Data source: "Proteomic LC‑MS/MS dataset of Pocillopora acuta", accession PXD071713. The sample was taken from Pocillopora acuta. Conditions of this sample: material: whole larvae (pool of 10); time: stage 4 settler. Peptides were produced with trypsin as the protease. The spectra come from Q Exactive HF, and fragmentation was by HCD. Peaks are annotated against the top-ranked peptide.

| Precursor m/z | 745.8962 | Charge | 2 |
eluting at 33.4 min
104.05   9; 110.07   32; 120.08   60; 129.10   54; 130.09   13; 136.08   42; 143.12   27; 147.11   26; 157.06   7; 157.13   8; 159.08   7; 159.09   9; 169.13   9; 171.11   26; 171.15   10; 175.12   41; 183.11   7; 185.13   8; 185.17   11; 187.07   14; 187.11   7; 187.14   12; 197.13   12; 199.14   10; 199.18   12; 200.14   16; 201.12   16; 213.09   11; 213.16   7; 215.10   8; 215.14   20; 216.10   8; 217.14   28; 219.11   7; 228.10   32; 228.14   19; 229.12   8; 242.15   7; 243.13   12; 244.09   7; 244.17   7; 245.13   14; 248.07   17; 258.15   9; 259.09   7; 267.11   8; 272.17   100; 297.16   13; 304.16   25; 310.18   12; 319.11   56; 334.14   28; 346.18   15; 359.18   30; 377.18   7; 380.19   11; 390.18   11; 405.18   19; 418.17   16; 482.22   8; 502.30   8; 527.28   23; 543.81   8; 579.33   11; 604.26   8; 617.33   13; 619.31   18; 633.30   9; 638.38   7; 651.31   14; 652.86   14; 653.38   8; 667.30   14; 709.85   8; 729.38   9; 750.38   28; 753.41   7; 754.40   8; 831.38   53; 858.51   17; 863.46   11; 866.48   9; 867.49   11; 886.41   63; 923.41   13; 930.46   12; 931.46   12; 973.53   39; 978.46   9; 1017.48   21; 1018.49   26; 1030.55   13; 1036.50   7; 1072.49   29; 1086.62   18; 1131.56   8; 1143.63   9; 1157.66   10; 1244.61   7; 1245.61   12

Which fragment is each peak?
- y1, 175.12
- y4, 502.30
- y5, 617.33
- y7, 858.51
- y8, 973.53
- y9, 1086.62
- y9^2+, 543.81
- y10, 1157.66
- y10^2+, 579.33
- y11^2+, 652.86
- b2, 187.07
- b3, 334.14
- b4, 405.18
- b6, 633.30
- a2, 159.08
- a4, 377.18
- immonium F, 120.08

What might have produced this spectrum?
GEFAIDLKDEVVR - firm

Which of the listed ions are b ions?
b2, b3, b4 and b6.

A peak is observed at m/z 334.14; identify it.
It is b3 at m/z 334.14: the first 3 residues (GEF), charge 1+.

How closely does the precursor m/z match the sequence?
From the calculated m/z, 745.8961, an error of +0.1 ppm follows.